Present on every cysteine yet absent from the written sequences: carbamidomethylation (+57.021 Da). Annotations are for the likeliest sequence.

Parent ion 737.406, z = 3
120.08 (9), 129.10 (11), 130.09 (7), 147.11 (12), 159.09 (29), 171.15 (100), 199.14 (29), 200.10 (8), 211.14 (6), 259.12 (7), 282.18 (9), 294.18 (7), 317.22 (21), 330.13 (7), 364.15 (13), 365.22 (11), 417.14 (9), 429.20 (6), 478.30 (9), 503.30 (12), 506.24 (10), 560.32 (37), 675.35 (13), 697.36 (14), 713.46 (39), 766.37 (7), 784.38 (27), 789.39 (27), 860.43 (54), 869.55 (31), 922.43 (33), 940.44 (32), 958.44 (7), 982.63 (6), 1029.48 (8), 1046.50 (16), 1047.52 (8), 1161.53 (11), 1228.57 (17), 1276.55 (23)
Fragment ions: [(147.11, "y1 +K"), (713.46, "y7"), (869.55, "y9 +GV"), (982.63, "y10 +L"), (294.18, "b3 +PPV"), (697.36, "b8"), (784.38, "b9 +S"), (958.44, "b11 +SS"), (1029.48, "b12 +A"), (1228.57, "b14 +QA"), (129.10, "y1-H2O"), (130.09, "y1-NH3"), (766.37, "b9-H2O"), (940.44, "b11-H2O"), (282.18, "int PLA")]
Matches:
- PPVSSGTASSSAQALGVPLATIAK (0.90)
Modified residues: none
Elemental formula: C96H164N26O33
Monoisotopic mass: 2209.1954 Da
Explained intensity: 32%
Measured neutral mass: 2209.196 Da
Cleavage: one end was not made by the enzyme
Order not fixed by the main ion series: P1-V3, S4-A8, Q13-A14, G16-V17, P18-A23

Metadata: Sample organism: Mus musculus. The study asks whether obesity and type 2 diabetes-like metabolic conditions increase glycation, glycoxidation and carbonylation of proteins in antigen presenting cells. Dendritic cells were isolated from leptin-deficient Ob/Ob mice and age-matched C57BL/6 controls in biological triplicates, and label-free bottom-up proteomics mapped redox-mediated post-translational modifications. The digestion used trypsin. MS instrument: Q Exactive HF.